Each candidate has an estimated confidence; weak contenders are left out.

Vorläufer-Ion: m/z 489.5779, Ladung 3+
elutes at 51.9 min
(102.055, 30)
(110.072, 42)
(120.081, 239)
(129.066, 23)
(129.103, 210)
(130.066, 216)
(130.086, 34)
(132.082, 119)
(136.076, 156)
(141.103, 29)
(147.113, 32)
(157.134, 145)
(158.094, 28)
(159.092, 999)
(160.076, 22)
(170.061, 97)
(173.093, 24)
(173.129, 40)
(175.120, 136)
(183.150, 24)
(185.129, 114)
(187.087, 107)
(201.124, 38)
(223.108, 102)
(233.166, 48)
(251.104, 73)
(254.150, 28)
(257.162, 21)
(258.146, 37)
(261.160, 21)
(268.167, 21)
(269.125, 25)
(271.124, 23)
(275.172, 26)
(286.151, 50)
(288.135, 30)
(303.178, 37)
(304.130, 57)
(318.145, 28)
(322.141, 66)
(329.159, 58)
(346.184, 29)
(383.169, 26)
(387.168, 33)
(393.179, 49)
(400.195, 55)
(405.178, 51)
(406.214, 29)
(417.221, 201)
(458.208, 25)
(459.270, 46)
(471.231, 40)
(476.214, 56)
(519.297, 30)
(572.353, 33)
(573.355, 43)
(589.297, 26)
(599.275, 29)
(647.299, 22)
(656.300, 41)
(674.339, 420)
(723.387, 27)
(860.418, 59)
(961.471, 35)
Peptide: IASYATWWANQR - leaning; else LASYATWWANQR - doubtful
Precursor neutral mass: 1465.712 Da
What each peak is, assuming the first: [(136.076, "immonium Y"), (157.134, "a2"), (158.094, "y1-NH3"), (159.092, "immonium W"), (173.093, "internal AT"), (175.120, "y1"), (185.129, "b2"), (223.108, "internal SY-CO"), (251.104, "internal SY"), (254.150, "b3-H2O"), (286.151, "y2-NH3"), (288.135, "internal TW"), (303.178, "y2"), (304.130, "internal ASY-H2O"), (322.141, "internal ASY"), (329.159, "y5-NH3(2+)"), (393.179, "internal ASYA"), (400.195, "y3-NH3"), (417.221, "y3"), (471.231, "y4-NH3"), (589.297, "b6-H2O"), (674.339, "y5"), (860.418, "y6"), (961.471, "y7")]

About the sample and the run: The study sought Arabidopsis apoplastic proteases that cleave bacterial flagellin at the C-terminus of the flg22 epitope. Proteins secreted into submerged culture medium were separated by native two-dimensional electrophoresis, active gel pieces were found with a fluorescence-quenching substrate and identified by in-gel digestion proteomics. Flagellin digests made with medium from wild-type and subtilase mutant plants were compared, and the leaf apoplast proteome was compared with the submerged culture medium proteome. The sample: organism: Arabidopsis thaliana; strain: Columbia; material: submerged culture medium; genotype: wild type; medium: B5 liquid medium with 1% sucrose; extract: Lys-C/trypsin digest. Digestion protease: trypsin. MS2 spectra: HCD, acquired on Q Exactive.